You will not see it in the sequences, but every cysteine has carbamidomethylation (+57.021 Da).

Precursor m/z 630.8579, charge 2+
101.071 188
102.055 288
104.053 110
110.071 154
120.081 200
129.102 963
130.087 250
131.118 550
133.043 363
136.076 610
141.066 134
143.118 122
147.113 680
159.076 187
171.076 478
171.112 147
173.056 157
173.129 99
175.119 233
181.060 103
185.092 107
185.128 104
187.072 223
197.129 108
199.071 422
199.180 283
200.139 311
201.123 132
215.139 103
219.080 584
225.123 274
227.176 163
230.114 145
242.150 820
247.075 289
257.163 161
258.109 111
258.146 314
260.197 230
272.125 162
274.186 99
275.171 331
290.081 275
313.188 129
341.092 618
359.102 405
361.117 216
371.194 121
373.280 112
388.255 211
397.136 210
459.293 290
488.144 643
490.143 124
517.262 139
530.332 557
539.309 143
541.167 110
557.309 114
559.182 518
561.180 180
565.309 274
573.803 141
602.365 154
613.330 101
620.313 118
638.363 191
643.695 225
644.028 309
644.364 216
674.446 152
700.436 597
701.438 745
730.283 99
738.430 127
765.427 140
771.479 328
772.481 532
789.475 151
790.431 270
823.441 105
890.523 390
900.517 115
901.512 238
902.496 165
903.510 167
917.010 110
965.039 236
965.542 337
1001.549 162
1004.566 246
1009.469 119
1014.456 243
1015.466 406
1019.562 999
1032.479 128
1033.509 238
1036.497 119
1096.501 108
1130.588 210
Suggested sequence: LQETDTSLIIK (secure, 99%)
Modifications: none; Precursor mass error: +3.1 ppm; Intensity explained: 24%; Bond coverage: 7 of 10; Measured neutral mass: 1259.701 Da; Residues the ladder does not order: L1-Q2, T6-L8
Peaks accounted for:
147.113,y1 +K
260.197,y2 +I
373.280,y3 +I
674.446,y6 +TSL
789.475,y7 +D
890.523,y8 +T
1019.562,y9 +E
242.150,b2 +LQ
371.194,b3 +E
129.102,y1-H2O
130.087,y1-NH3
1001.549,y9-H2O
1130.588,y10-NH3
565.309,y10-H2O^2
225.123,b2-NH3
101.071,immonium Q
102.055,immonium E

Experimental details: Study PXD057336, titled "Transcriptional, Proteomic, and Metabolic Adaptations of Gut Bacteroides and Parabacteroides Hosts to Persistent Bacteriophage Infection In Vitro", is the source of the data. Enzyme: trypsin. The fragmentation method was HCD, and the measurements were made on Orbitrap Exploris 480.